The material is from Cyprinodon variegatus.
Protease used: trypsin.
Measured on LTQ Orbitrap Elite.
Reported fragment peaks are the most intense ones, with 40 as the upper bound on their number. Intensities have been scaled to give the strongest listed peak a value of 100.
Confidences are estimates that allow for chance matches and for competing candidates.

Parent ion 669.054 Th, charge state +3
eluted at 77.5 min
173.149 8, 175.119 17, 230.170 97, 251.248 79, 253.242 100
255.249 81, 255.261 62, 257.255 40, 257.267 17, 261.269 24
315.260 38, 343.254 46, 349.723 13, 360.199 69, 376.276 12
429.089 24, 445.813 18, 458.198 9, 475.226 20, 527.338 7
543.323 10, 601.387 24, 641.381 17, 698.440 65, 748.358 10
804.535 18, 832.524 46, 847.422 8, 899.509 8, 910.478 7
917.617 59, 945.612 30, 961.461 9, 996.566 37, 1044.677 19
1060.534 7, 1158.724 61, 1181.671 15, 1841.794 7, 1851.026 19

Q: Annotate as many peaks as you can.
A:
m/z 175.12: y1
m/z 360.20: y3
m/z 475.23: y4
m/z 748.36: y7
m/z 847.42: y8
m/z 961.46: y9
m/z 1060.53: y10
m/z 832.52: b4
m/z 945.61: b5
m/z 1044.68: b6
m/z 1158.72: b7
m/z 458.20: y4-NH3
m/z 804.54: a4
m/z 917.62: a5
m/z 230.17: whole tag

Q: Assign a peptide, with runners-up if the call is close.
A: (tmt)-TK(tmt)GSIVNVSSVN(deam)GQR [almost certain]

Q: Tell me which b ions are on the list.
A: b4, b5, b6 and b7.